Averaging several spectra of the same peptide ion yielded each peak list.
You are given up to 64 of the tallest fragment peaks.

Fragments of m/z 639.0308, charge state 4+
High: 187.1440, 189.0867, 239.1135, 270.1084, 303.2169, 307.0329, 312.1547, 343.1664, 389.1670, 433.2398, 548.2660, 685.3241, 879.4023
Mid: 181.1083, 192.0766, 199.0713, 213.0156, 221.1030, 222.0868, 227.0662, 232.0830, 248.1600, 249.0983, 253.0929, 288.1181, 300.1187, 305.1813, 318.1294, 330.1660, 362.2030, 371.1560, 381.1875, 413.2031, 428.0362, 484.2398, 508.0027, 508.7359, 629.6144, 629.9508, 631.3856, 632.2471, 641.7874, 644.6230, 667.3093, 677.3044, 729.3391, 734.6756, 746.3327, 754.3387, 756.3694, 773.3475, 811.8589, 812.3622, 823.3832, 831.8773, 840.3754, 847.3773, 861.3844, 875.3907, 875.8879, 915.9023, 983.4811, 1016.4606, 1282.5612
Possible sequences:
1) ATDTLTHATAH(+79.97)AHEHGHHDAGGTK [99%]
Modified residues: phosphorylation on H11
Formula: C102H154N37O39P
Explained intensity: 53%
Protein match: Cytochrome bo(3) ubiquinol oxidase subunit 3 (cyoC, P0ABJ3)
Location: 2-25
Organism: Escherichia coli
Peak assignments:
ion	m/z
internal TH-H2O	221.10
internal TH	239.11
y2	248.16
internal HD	253.09
b3-H2O	270.11
b3	288.12
internal TDT-H2O	300.12
y3	305.18
internal DTL-H2O	312.15
internal TDT	318.13
internal DTL	330.17
y7 2+	343.17
y4	362.20
b4-H2O	371.16
internal HATA	381.19
b4	389.17
y5	433.24
b5-H2O	484.24
y10 2+	508.74
y6	548.27
y12 2+	641.79
y7-H2O	667.31
y13 2+	677.30
y7	685.32
y9	879.40
b10	983.48
y10	1016.46
y12	1282.56

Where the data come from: Origin (species): Escherichia coli. Fragmentation mode: HCD.